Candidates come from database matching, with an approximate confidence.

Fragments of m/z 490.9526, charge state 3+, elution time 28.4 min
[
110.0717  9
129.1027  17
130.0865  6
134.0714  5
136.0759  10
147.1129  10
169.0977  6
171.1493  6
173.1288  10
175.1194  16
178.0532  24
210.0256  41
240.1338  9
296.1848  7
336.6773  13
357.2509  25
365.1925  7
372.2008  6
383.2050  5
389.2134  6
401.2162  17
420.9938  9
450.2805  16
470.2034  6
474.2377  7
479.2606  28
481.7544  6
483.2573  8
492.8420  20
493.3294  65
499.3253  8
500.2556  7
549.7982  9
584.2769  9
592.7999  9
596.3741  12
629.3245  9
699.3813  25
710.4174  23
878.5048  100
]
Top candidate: AAPPKQPAGGPAAPIK
How sure: 90%
Also possible: nothing close
Modified residues: none; Formula: C67H111N19O18; Error: +0.4 ppm; Share of listed intensity explained: 36%; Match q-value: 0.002; Protein: Uncharacterized protein (CHLRE_03g170350v5, A0A2K3DX15); Residues: 6-21; Organism: Chlamydomonas reinhardtii
Peak labels:
y1-H2O	129.1027
y1-NH3	130.0865
y1	147.1129
b3	240.1338
y3	357.2509
b9-NH3++	401.2162
y5	499.3253
y6	596.3741
y8	710.4174
y10	878.5048

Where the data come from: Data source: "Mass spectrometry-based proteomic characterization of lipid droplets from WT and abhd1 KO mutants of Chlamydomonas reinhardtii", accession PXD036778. Source species: Chlamydomonas reinhardtii. Sample details: material: isolated lipid droplets; treatment: nitrogen starvation; genotype: abhd1-2 knockout. Digestion: trypsin. Recorded on Q Exactive HF.